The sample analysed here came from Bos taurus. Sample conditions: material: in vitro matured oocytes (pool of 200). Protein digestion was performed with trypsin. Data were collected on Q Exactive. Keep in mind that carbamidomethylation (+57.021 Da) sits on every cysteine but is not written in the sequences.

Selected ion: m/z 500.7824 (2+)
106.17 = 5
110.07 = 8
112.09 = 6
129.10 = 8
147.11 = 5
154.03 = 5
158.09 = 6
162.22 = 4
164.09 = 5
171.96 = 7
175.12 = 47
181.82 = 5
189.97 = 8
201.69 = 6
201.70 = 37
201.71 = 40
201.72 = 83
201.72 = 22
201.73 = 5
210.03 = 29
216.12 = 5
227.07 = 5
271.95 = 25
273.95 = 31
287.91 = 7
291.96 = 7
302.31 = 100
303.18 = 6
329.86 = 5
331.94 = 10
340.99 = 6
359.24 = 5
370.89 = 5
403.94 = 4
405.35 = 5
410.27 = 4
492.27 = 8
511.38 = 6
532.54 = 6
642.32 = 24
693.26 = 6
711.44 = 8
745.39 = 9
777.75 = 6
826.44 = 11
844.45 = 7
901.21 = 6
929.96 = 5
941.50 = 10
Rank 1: RVQEELAR [probable, 95%]
Elemental formula: C41H73N15O14; Calculated monoisotopic mass: 999.5461 Da; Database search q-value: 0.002; Species: Bos taurus
Matched peaks: imm R-NH3 (112.09); y1-NH3 (158.09); y1 (175.12); y3 (359.24); p-NH3^2 (492.27); b5 (642.32); y6 (745.39); b7 (826.44); y7 (844.45)